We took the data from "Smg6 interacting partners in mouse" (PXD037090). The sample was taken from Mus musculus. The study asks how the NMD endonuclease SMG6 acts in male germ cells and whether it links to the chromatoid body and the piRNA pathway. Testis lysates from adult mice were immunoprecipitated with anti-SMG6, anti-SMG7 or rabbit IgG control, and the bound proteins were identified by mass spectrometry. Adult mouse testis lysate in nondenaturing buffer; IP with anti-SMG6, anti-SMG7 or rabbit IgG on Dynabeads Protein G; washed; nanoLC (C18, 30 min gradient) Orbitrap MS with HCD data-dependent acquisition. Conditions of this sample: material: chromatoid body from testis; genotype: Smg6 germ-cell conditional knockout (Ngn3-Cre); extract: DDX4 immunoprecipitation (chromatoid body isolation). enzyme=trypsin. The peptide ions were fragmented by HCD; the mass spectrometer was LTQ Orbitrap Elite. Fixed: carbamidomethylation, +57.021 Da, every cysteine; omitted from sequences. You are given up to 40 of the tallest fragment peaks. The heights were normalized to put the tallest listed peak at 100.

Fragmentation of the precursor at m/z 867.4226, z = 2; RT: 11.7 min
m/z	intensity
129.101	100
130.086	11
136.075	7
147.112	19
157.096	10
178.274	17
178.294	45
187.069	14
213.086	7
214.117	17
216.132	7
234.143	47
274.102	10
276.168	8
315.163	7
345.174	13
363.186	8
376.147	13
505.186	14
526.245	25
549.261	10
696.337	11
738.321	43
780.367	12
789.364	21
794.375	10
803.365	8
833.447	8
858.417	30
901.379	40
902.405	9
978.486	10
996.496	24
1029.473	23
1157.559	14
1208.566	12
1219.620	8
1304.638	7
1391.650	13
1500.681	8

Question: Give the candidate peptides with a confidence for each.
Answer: GVGESFKKYPDYESK, probability 99%

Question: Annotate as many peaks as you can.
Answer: 147.11 y1, 234.14 y2, 363.19 y3, 526.25 y4, 738.32 y6, 901.38 y7, 1029.47 y8, 1157.56 y9, 1304.64 y10, 1391.65 y11, 696.34 y11 2+, 789.36 y13 2+, 157.10 b2, 214.12 b3, 833.45 b8, 996.50 b9, 1208.57 b11, 1500.68 b13, 794.38 b14 2+, 130.09 y1-NH3, 216.13 y2-H2O, 345.17 y3-H2O, 780.37 y13-H2O 2+, 978.49 b9-H2O, 129.10 a2, 858.42 prec-H2O 2+, 187.07 internal GE, 213.09 internal PD, 274.10 internal GES, 276.17 internal FK, 376.15 internal YPD, 505.19 internal PDYE, 136.08 imm Y

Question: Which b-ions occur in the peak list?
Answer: b2, b3, b8, b9, b11, b13 and b14.

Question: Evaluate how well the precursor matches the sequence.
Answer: theoretical_mz=867.4227; error=-0.1 ppm.

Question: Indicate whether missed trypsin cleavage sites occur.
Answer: Uncut after K7 and K8; total 2.